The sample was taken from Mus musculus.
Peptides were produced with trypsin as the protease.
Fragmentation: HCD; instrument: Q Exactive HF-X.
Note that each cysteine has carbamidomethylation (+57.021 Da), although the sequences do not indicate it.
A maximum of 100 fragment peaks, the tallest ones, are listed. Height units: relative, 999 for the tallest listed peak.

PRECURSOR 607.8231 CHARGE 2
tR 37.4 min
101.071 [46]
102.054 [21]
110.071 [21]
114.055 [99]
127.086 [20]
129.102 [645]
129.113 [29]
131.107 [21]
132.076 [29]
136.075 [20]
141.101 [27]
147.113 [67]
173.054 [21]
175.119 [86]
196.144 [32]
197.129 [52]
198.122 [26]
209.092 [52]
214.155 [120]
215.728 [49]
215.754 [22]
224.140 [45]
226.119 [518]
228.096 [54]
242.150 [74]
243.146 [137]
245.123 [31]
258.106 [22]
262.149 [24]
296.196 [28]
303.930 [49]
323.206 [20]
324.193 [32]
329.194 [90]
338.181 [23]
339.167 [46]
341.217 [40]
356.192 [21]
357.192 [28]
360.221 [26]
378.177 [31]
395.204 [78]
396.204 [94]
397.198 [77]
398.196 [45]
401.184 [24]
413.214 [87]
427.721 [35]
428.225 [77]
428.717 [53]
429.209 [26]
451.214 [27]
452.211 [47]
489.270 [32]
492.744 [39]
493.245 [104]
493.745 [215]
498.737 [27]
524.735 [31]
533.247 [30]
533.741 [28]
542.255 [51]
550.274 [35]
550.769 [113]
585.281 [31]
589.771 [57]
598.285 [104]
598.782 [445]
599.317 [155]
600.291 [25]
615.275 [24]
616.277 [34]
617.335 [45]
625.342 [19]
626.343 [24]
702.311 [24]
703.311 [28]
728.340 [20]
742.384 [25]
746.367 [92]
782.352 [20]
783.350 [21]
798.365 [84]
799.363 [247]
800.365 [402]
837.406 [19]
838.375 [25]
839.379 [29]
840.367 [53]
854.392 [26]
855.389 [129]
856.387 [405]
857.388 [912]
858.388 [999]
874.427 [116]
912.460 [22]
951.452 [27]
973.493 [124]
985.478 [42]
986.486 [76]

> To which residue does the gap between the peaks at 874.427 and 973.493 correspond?
Difference 99.066, in line with valine (V) (residue mass 99.068).

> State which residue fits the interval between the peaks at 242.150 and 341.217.
gap=99.067; residue=valine (V); residue mass=99.068

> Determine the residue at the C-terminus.
Lysine [K].

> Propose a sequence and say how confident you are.
QLVQEQENVK - 0.99

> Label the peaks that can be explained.
a1 at 101.071 | imm E at 102.054 | y1-H2O at 129.102 | y1 at 147.113 | a2 at 214.155 | b2-H2O at 224.140 | b2 at 242.150 | b3-H2O at 323.206 | b3-NH3 at 324.193 | b3 at 341.217 | y3 at 360.221 | y7-H2O++ at 428.717 | y7-NH3++ at 429.209 | y4 at 489.270 | precursor-NH3++ at 599.317 | y5-NH3 at 600.291 | y5 at 617.335 | y6 at 746.367 | b7-H2O at 837.406 | y7-NH3 at 857.388 | y7-NH3 13C at 858.388 | y7 at 874.427 | b8-H2O at 951.452 | y8 at 973.493